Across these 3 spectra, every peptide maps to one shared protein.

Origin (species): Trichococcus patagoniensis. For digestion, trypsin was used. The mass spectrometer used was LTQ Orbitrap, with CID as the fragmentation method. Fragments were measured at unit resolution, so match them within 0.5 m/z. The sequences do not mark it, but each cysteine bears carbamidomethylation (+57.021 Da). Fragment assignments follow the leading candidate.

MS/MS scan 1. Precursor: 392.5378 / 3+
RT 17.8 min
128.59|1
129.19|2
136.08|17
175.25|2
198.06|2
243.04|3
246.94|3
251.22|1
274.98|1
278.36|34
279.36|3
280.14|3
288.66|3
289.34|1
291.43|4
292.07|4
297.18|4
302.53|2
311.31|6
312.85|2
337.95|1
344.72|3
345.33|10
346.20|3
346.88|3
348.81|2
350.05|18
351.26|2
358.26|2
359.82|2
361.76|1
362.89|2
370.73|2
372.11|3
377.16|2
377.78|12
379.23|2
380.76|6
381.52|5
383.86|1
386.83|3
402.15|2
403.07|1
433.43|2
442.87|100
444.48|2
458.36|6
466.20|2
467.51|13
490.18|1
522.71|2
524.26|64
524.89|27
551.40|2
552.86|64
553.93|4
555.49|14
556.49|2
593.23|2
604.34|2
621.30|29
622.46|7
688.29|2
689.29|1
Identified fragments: y7++ 442.87 | y8++ 524.26 | y9++ 552.86 | y8+++ 350.05 | imm Y 136.08 | b3 292.07 | y5++ 344.72 | b2 129.19 | y4 551.40 | y5 688.29
Interpretation: AGYPVHVYNR
Posterior probability: 0.99

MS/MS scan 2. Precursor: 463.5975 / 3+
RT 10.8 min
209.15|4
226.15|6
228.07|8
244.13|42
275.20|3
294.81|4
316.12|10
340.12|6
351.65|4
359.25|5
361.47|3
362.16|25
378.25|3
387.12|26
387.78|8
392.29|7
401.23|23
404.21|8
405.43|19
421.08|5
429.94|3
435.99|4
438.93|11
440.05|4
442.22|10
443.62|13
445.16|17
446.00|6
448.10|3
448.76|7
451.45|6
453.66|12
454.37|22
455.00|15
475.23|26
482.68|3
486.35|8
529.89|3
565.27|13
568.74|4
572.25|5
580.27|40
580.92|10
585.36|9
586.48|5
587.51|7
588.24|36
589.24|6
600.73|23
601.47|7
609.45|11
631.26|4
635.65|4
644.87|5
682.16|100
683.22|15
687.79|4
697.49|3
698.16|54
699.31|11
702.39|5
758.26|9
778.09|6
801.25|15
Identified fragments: y12++ 580.27 | y6 588.24 | y5 475.23 | y4-NH3 or y12+++ 387.12 | b8++ 401.23 | b4 445.16 | b8 801.25 | b6++ 316.12 | y8 758.26 | y4 404.21 | y6 isotope 589.24 | b4 isotope 446.00 | b7 702.39 | b7++ 351.65 | b6 631.26 | y3 275.20
Interpretation: TKSKADAVIAEGAK
Posterior probability: 0.99

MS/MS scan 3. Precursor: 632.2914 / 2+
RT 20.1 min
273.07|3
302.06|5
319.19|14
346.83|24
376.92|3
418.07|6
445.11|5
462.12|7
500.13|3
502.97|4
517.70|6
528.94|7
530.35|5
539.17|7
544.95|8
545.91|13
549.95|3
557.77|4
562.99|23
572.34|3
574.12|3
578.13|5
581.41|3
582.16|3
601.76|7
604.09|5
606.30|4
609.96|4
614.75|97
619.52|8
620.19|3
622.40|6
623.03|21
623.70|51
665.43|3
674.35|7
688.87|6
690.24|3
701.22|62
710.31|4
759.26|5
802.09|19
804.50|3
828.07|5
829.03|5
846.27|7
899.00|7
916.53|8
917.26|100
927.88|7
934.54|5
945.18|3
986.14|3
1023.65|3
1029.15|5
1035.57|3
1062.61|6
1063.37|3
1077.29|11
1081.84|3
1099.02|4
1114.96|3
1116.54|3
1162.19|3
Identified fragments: y9 917.26 | y7 701.22 | b2 346.83 | b4 562.99 | precursor-H2O++ 623.03 | y8 802.09 | y3 319.19 | b4-NH3 545.91 | y10 1077.29 | b4-H2O 544.95 | b7 846.27 | b3 462.12 | y4 418.07 | y3-NH3 302.06 | b7-H2O 828.07 | y6 604.09 | b8 945.18
Interpretation: WCDTPADVTAK
Posterior probability: 0.99

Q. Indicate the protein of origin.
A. 3-hydroxyisobutyrate dehydrogenase (C8U37_10194, A0A2T5IR08).

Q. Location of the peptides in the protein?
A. AGYPVHVYNR (23-32), TKSKADAVIAEGAK (33-46), WCDTPADVTAK (47-57).

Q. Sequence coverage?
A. Coverage: 35 of 288 residues, 12%.